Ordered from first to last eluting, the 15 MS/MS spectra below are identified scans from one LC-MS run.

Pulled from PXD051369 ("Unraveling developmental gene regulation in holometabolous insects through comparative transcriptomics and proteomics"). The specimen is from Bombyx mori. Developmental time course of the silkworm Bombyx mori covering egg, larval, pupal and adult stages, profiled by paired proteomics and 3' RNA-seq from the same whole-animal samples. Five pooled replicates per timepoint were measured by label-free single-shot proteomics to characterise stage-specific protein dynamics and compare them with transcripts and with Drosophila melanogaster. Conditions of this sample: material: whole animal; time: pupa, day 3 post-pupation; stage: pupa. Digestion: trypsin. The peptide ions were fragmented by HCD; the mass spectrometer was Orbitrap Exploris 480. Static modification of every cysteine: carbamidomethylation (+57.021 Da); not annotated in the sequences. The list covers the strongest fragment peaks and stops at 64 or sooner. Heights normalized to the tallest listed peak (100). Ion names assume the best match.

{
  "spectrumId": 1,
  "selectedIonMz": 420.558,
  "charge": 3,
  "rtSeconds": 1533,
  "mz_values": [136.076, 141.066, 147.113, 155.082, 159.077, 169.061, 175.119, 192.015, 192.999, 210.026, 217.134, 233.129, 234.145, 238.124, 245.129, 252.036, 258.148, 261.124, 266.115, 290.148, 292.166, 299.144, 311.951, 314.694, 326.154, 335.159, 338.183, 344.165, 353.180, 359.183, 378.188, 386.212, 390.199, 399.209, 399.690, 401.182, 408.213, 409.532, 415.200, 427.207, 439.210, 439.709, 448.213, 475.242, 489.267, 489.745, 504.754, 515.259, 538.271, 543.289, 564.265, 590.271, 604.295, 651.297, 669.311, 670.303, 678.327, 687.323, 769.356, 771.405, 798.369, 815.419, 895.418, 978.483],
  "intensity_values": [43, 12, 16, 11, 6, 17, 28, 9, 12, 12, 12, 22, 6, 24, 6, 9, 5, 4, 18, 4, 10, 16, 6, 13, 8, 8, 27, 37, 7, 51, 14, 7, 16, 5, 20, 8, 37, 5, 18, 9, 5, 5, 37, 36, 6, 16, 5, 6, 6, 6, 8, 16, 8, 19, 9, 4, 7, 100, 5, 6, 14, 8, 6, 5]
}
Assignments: 415.20 is y8-17^2, 147.11 is y1, 390.20 is y4, 604.30 is y6, 771.41 is b6, 489.27 is y5, 543.29 is b4, 258.15 is y2-18
Rank 1: RKEELDVGGEK (prob. 90%)
Modifications: none
Calculated monoisotopic mass: 1258.6517 Da
Taxon: Bombyx mori

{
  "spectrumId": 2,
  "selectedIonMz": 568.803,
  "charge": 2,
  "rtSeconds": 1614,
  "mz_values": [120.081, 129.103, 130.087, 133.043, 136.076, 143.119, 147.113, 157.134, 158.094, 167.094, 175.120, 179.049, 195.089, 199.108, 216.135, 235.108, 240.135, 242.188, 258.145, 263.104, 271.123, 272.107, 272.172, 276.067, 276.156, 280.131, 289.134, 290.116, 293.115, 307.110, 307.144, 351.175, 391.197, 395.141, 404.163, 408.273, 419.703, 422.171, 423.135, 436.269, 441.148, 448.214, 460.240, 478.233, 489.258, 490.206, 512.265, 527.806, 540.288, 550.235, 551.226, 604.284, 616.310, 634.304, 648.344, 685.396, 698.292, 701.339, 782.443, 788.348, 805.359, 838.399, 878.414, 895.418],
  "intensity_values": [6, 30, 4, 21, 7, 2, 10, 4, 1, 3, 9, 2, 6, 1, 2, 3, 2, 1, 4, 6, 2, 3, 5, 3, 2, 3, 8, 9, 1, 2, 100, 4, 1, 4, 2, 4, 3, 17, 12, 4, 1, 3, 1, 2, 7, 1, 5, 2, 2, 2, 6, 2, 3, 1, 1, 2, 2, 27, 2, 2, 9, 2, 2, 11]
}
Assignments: 701.34 is y5, 895.42 is y7, 175.12 is y1, 489.26 is y3, 512.27 is y8^2, 408.27 is a4, 351.18 is y5^2, 436.27 is b4, 448.21 is y7^2, 419.70 is y6^2, 838.40 is y6, 604.28 is y4, 242.19 is b2, 648.34 is b6, 158.09 is y1-17
Rank 1: LKGHPDWQR (prob. 99%)
Modifications: none
Calculated monoisotopic mass: 1135.5887 Da

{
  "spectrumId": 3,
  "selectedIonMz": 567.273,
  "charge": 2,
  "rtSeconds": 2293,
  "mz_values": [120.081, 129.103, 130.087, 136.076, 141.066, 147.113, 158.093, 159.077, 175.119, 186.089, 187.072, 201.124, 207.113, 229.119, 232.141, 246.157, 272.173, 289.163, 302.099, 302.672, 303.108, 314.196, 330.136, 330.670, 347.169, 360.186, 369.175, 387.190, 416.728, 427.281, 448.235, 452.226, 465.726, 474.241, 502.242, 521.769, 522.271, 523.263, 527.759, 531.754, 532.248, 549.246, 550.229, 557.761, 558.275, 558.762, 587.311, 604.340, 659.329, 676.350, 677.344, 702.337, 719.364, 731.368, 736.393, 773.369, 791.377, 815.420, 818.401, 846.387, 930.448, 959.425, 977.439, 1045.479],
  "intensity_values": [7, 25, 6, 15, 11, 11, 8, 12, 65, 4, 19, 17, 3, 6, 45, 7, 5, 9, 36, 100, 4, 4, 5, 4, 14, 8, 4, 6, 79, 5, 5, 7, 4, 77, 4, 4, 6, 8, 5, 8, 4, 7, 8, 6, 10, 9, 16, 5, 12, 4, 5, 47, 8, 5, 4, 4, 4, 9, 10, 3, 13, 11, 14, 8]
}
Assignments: 302.67 is y4^2, 416.73 is y6^2, 474.24 is y7^2, 175.12 is y1, 702.34 is y5-17, 302.10 is b3, 187.07 is b2, 201.12 is internal-DI-28, 587.31 is y4-17, 930.45 is y7-17, 159.08 is a2, 959.43 is b8, 815.42 is y6-17, 558.76 is p-17^2, 158.09 is y1-17, 360.19 is y5^2, 531.75 is y8^2, 1045.48 is y8-17, 719.36 is y5, 229.12 is internal-DI, 604.34 is y4, 427.28 is y3-17, 314.20 is y2-17, 465.73 is y7-17^2
Rank 1: ADDIDCLRR (prob. 99%)
Modifications: only the fixed ones
Calculated monoisotopic mass: 1132.5295 Da
Taxon: Bombyx mori

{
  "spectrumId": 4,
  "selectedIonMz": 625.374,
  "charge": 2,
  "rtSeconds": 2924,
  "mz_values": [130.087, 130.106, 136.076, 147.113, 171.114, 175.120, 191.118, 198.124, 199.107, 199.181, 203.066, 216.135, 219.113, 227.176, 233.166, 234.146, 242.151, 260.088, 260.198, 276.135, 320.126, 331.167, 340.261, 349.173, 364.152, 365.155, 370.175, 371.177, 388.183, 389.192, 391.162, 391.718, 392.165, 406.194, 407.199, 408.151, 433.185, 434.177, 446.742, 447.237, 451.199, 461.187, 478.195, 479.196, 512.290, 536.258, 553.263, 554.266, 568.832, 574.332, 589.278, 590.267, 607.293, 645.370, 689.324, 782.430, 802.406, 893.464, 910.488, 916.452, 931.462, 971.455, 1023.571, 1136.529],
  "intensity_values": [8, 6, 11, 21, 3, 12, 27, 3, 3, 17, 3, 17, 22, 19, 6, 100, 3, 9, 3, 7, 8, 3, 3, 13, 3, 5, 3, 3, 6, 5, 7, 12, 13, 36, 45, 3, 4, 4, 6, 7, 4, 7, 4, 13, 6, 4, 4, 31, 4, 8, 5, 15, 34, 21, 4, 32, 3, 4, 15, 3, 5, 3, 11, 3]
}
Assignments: 782.43 is y7, 645.37 is y6, 227.18 is b2, 199.18 is a2, 910.49 is y8, 391.72 is y7^2, 175.12 is y1, 1023.57 is y9, 574.33 is y5, 447.24 is y8-17^2, 512.29 is y9^2, 446.74 is y8-18^2, 893.46 is y8-17, 568.83 is y10^2, 340.26 is b3
Rank 1: LLLQHATQAVR (prob. 99%)
Modifications: none
Calculated monoisotopic mass: 1248.7303 Da

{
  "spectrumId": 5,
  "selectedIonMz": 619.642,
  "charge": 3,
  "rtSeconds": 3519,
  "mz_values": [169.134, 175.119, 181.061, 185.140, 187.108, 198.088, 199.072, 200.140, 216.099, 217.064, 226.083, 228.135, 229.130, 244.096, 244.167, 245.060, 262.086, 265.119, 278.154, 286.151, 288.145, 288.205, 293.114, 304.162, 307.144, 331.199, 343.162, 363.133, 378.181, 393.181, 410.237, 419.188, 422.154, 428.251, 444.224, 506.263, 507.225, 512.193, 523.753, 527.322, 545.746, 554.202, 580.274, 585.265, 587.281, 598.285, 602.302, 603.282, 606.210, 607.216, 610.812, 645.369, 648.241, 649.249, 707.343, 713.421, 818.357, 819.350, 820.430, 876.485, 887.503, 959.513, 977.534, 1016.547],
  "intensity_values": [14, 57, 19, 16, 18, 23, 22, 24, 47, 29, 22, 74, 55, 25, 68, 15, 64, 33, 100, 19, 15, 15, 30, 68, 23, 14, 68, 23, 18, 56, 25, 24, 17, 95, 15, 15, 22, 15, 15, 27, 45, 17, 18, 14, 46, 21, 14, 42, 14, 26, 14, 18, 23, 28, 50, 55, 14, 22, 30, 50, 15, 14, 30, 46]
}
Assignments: 707.34 is y6, 216.10 is a2, 1016.55 is y9, 603.28 is y5-17, 820.43 is y7, 244.10 is b2, 307.14 is y2, 226.08 is b2-18, 507.23 is y4, 378.18 is y3, 506.26 is y13^3, 602.30 is y5-18
Rank 1: NEPENKEPVLSLEACK (prob. 90%)
Modifications: only the fixed ones
Calculated monoisotopic mass: 1855.8986 Da

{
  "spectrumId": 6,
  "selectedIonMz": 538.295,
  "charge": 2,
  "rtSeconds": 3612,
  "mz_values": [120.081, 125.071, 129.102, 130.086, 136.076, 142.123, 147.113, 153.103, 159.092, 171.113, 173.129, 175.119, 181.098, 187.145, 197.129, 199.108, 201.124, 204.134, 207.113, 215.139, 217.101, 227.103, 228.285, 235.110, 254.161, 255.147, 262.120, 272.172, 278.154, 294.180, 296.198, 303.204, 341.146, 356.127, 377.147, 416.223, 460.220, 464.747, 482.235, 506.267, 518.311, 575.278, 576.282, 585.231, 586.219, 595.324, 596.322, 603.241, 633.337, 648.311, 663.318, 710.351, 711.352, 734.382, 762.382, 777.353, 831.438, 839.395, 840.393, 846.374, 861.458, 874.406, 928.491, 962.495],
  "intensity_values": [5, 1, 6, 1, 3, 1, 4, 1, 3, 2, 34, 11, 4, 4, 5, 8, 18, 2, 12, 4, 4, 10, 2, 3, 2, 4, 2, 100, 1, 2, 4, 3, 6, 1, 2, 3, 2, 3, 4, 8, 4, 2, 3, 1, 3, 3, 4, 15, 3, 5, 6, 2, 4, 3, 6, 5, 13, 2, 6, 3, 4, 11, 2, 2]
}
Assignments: 663.32 is y7, 762.38 is y8, 129.10 is y1-18, 197.13 is b2-18, 861.46 is y9, 296.20 is b3-18, 215.14 is b2, 187.15 is a2, 147.11 is y1, 303.20 is y3, 962.50 is y10, 204.13 is y2, 130.09 is y1-17
Rank 1: ITVVGDGMVGK (prob. 90%)
Modifications: none
Calculated monoisotopic mass: 1074.5743 Da
Taxon: Bombyx mori
Likely co-fragmented peptide: SFEDIGSYR, charge 2, m/z 537.25; its peaks: 175.12 is y1, 235.11 is b2, 482.24 is y4, 595.32 is y5, 710.35 is y6, 839.40 is y7

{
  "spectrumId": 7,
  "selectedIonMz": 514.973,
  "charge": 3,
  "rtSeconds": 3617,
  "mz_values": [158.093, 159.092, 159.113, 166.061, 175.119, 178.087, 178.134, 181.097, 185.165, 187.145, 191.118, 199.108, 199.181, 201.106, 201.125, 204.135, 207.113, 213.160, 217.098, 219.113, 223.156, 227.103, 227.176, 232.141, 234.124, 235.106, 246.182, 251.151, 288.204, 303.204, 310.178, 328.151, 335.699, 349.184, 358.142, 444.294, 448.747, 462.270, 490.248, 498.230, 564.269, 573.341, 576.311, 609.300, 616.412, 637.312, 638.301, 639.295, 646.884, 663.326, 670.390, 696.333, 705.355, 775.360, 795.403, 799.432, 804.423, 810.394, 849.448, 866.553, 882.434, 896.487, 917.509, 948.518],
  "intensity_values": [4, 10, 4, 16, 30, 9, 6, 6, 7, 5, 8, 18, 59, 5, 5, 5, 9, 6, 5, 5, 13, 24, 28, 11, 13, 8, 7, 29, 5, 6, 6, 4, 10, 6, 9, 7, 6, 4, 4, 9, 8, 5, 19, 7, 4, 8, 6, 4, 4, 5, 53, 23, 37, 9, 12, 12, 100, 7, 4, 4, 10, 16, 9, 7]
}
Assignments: 251.15 is b2, 223.16 is a2, 246.18 is y2, 646.88 is y12^2, 866.55 is y8
Rank 1: LHPETVHITAVVVK (prob. 90%)
Modifications: none
Calculated monoisotopic mass: 1541.8930 Da
Likely co-fragmented peptide: MPEPEGVLR, charge 2, m/z 514.27; its peaks: 175.12 is y1, 288.20 is y2, 358.14 is b3, 444.29 is y4, 573.34 is y5, 670.39 is y6, 799.43 is y7, 896.49 is y8

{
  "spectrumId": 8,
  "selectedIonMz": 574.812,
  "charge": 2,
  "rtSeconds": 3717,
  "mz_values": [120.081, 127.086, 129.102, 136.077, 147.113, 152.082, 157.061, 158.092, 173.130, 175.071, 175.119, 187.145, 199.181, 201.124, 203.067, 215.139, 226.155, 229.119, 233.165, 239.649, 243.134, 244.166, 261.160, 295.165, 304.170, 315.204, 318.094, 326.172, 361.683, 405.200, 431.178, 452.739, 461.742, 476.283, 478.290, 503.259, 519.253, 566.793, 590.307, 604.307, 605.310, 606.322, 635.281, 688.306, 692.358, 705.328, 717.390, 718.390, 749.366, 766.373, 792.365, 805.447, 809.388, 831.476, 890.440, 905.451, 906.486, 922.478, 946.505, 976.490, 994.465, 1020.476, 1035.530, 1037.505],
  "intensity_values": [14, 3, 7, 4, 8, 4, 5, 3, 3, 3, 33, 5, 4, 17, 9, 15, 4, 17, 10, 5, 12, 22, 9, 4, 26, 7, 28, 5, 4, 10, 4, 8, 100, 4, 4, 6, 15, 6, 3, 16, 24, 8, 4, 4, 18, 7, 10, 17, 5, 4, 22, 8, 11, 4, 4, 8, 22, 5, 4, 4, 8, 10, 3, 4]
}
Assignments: 175.12 is y1, 906.49 is y8, 692.36 is y6, 215.14 is a2, 243.13 is b2, 805.45 is y7, 326.17 is b3-18, 476.28 is y4, 158.09 is y1-17, 1035.53 is y9
Rank 1: LETLSESLTR (prob. 99%)
Modifications: none
Calculated monoisotopic mass: 1147.6085 Da
Likely co-fragmented peptide: SDDLLTAAADR, charge 2, m/z 574.28; its peaks: 203.07 is b2, 318.09 is b3, 431.18 is b4, 503.26 is y5, 604.31 is y6, 717.39 is y7

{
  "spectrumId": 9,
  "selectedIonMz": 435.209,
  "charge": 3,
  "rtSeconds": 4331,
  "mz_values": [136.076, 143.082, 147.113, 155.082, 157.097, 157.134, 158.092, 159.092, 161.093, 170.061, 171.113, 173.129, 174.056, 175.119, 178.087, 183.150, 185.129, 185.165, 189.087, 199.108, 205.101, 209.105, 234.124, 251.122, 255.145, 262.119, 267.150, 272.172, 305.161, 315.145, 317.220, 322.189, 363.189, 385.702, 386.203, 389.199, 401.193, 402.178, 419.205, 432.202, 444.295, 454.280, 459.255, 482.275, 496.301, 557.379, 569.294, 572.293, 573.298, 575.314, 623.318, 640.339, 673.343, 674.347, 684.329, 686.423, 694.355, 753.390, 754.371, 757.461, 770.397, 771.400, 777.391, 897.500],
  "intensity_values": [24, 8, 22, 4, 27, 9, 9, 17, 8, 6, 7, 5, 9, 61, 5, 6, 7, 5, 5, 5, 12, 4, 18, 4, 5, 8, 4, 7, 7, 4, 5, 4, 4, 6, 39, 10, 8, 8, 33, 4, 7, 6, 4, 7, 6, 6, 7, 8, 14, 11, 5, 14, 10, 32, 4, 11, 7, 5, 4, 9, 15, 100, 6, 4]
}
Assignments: 147.11 is y1, 205.10 is a2, 389.20 is y7^2, 569.29 is y5, 777.39 is y7
Rank 1: TMFFHAFSSTK (prob. 90%)
Modifications: none
Calculated monoisotopic mass: 1302.6067 Da

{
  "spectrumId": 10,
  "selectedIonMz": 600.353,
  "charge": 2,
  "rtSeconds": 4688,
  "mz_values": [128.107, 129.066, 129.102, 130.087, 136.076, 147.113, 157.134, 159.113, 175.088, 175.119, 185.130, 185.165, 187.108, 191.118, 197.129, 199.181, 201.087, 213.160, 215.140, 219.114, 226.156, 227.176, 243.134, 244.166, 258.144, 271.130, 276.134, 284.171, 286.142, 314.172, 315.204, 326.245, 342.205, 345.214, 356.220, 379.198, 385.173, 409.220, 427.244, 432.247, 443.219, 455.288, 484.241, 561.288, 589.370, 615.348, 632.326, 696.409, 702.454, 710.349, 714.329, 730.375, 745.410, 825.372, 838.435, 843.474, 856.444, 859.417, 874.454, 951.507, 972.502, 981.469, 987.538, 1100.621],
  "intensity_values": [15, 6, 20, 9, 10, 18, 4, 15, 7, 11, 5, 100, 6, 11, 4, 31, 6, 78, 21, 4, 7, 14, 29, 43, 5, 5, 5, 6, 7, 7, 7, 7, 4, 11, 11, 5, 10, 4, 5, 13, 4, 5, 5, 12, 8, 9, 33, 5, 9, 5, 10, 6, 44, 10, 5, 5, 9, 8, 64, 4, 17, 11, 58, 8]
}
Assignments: 185.17 is a2, 213.16 is b2, 874.45 is y8, 987.54 is y9, 745.41 is y7, 244.17 is y2, 632.33 is y6, 199.18 is internal-LI-28, 243.13 is internal-IE, 215.14 is internal-IE-28, 129.10 is y1-18, 147.11 is y1, 227.18 is internal-LI, 432.25 is y4, 561.29 is y5, 356.22 is internal-LIE, 345.21 is y3, 856.44 is y8-18, 130.09 is y1-17, 1100.62 is y10, 286.14 is internal-STP, 226.16 is y2-18, 314.17 is internal-ELA, 326.25 is b3, 201.09 is internal-AE, 455.29 is b4, 185.13 is internal-LA, 157.13 is internal-LA-28
Rank 1: VLIELAESTPK (prob. 90%)
Modifications: none
Calculated monoisotopic mass: 1198.6809 Da
Taxon: Bombyx mori

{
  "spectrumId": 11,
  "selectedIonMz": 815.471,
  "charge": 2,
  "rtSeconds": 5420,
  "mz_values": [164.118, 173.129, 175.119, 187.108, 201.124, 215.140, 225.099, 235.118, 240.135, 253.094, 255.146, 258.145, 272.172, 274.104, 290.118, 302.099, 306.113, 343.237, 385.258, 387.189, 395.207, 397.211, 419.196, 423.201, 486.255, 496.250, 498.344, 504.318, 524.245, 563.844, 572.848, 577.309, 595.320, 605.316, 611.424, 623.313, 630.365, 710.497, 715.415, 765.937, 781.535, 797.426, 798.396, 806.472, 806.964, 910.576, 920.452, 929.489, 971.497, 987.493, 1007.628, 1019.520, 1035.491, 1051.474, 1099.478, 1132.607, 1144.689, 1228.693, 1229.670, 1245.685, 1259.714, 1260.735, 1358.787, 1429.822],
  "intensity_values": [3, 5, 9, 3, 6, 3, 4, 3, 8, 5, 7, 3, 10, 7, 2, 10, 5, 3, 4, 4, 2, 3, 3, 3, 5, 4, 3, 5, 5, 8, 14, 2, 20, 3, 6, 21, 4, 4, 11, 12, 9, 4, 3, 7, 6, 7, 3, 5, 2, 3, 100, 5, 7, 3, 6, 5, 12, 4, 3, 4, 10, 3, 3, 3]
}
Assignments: 1007.63 is y9, 623.31 is b6, 595.32 is a6, 572.85 is y10^2, 1144.69 is y10, 765.94 is y14^2, 715.42 is y13^2, 1259.71 is y11, 272.17 is y2, 781.54 is y7, 175.12 is y1, 563.84 is y10-18^2, 240.14 is b3-18, 910.58 is y8, 806.47 is p-18^2, 255.15 is y2-17, 806.96 is p-17^2, 611.42 is y5, 201.12 is b2, 1132.61 is b11, 253.09 is internal-DH, 504.32 is y9^2, 173.13 is a2, 1019.52 is b10, 486.26 is b5, 630.37 is y11^2, 387.19 is internal-TGLD, 710.50 is y6, 385.26 is y3, 225.10 is internal-DH-28, 1245.69 is b12, 1358.79 is b13, 1429.82 is y13, 423.20 is internal-GLDH, 920.45 is b9, 258.15 is b3, 397.21 is internal-PEAV, 498.34 is y4, 235.12 is internal-HP
Rank 1: VTGLDHPEAVILLPR (prob. 99%)
Modifications: none
Calculated monoisotopic mass: 1628.9250 Da
Taxon: Bombyx mori

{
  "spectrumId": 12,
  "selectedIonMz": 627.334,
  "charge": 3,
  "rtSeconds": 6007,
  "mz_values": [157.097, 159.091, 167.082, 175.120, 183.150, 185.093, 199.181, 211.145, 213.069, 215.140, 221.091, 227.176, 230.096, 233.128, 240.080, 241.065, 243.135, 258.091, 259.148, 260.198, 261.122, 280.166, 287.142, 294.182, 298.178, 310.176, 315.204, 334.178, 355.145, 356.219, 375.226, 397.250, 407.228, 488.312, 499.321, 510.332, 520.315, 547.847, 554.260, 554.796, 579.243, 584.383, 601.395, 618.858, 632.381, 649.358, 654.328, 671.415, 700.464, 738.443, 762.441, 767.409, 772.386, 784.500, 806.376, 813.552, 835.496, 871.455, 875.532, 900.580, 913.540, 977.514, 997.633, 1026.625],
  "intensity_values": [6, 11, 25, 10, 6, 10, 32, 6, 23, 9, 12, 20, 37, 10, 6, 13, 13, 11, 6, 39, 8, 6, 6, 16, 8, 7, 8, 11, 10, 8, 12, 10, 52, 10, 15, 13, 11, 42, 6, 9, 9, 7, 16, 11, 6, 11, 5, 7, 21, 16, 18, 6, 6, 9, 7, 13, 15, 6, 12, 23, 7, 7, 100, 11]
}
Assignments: 407.23 is y3, 762.44 is y6, 875.53 is y7, 221.09 is b2, 649.36 is y5, 520.32 is y4, 579.24 is b6, 310.18 is y2, 806.38 is b8
Rank 1: YGESAALNAQLIEIPYK (prob. 99%)
Modifications: none
Calculated monoisotopic mass: 1878.9727 Da
Likely co-fragmented peptide: CPPSIVLIDLK, charge 2, m/z 627.86; its peaks: 258.09 is b2, 260.20 is y2, 355.15 is b3, 375.23 is y3, 488.31 is y4, 601.40 is y5, 654.33 is b6, 700.46 is y6, 767.41 is b7, 813.55 is y7, 900.58 is y8, 997.63 is y9

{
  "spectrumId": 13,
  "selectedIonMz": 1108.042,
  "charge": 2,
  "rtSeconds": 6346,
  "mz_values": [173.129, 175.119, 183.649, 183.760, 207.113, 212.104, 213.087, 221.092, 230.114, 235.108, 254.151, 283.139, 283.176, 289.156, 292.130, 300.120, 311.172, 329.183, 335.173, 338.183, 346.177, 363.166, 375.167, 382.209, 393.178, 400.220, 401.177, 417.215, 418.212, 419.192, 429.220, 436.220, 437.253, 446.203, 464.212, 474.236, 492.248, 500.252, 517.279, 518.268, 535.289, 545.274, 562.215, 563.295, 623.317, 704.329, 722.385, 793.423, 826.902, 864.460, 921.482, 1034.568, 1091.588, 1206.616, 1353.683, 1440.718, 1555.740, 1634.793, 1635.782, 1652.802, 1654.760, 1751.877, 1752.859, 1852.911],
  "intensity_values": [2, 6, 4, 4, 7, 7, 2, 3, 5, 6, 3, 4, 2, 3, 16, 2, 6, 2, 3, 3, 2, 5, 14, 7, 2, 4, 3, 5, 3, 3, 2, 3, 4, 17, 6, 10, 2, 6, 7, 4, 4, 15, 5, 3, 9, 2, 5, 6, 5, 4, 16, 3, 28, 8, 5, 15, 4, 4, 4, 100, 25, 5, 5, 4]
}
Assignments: 1652.80 is y16, 1091.59 is y11, 446.20 is b5-18, 921.48 is y9, 292.13 is b3, 545.27 is b6-18, 1440.72 is y14, 623.32 is y5, 1206.62 is y12, 212.10 is internal-GAT-18, 207.11 is a2, 464.21 is b5, 235.11 is b2, 793.42 is y7, 175.12 is y1, 826.90 is y16^2, 230.11 is internal-GAT, 1751.88 is y17, 1353.68 is y13, 363.17 is b4, 562.22 is internal-PDSFD, 722.39 is y6, 1635.78 is y16-17, 1555.74 is y15, 437.25 is y3, 864.46 is y8, 1634.79 is y16-18, 1852.91 is y18, 221.09 is internal-YG, 335.17 is a4, 436.22 is a5, 1034.57 is y10, 338.18 is y2, 329.18 is internal-GATV, 213.09 is internal-PD, 300.12 is internal-PDS, 393.18 is internal-YGAT
Rank 1: AYGATVPDSFDGLGAAVGEVYR (prob. 99%)
Modifications: none
Calculated monoisotopic mass: 2214.0593 Da
Taxon: Bombyx mori

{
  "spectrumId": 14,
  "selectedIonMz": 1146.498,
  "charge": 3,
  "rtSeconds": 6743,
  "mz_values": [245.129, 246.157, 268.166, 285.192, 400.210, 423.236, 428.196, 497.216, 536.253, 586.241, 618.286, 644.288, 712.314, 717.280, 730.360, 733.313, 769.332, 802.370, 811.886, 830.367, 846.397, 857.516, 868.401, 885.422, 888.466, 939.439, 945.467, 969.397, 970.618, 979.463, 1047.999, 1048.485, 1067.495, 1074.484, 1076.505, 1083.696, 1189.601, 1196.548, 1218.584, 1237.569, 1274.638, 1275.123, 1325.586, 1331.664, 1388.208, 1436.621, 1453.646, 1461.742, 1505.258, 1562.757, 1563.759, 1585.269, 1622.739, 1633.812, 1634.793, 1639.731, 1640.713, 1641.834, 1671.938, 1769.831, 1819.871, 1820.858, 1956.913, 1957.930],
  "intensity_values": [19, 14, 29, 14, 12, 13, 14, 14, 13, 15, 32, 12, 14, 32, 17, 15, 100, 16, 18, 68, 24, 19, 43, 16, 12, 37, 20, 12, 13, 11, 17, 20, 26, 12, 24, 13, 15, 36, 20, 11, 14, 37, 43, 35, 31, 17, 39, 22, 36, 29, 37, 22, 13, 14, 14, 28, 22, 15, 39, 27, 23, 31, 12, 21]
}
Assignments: 769.33 is y6, 830.37 is b6, 1325.59 is y11, 868.40 is y7, 1453.65 is y12, 939.44 is y8, 1196.55 is y10, 717.28 is b5, 1639.73 is y13, 1067.50 is y9, 1436.62 is y12-17, 802.37 is a6, 586.24 is b4, 712.31 is y5, 497.22 is internal-HDMI, 423.24 is y3, 536.25 is internal-PFYQ, 1074.48 is b8, 1237.57 is b9
Rank 1: WFHDMIPFYQCCLWQEEQAVGCETFR (prob. 99%)
Modifications: only the fixed ones
Calculated monoisotopic mass: 3436.4562 Da
Likely co-fragmented peptide: GPLCSFLILNNIHHGEAPFEIMVIDENEAR, charge 3, m/z 1145.90; its peaks: 246.16 is y2, 268.17 is b3, 428.20 is b4, 618.29 is y5, 733.31 is y6, 846.40 is y7, 888.47 is b8, 945.47 is y8, 1076.51 is y9, 1562.76 is y13, 1956.91 is y17

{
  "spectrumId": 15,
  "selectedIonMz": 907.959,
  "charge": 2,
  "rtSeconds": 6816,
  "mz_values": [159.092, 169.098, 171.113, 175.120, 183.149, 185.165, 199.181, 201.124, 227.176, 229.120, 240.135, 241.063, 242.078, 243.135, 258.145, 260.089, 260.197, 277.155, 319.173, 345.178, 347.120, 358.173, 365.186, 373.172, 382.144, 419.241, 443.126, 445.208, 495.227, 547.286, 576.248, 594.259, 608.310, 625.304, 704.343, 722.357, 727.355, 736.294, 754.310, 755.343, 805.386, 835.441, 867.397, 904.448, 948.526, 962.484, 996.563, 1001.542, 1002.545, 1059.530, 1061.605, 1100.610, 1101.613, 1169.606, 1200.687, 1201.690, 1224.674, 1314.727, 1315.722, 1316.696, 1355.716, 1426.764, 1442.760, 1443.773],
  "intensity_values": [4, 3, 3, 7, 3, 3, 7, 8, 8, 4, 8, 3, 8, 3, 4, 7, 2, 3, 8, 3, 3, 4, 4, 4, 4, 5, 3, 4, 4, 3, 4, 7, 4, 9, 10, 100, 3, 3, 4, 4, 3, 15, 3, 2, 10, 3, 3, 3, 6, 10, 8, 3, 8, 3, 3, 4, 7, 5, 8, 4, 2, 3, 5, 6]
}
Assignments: 722.36 is y6, 835.44 is y7, 704.34 is y6-18, 948.53 is y8, 625.30 is y5, 1061.61 is y9, 201.12 is internal-IS, 227.18 is internal-IL, 242.08 is b3-18, 199.18 is internal-IL-28, 1224.67 is y10, 260.09 is b3, 1443.77 is y12+i, 1442.76 is y12, 495.23 is internal-ISMY, 382.14 is internal-SMY, 576.25 is internal-PPYSM, 365.19 is y3, 229.12 is internal-DI, 445.21 is internal-PPYS, 754.31 is b7, 373.17 is b4, 345.18 is a4, 867.40 is b8, 277.16 is internal-YI, 736.29 is b7-18, 1355.72 is y11
Rank 1: GSDISMYILLPPYSMK (prob. 99%)
Modifications: none
Calculated monoisotopic mass: 1813.8994 Da
Taxon: Bombyx mori
Likely co-fragmented peptide: GSIIQNVVNNLIIDGSR, charge 2, m/z 906.51; its peaks: 175.12 is y1, 258.15 is b3, 319.17 is y3, 547.29 is y5, 1001.54 is y9, 1100.61 is y10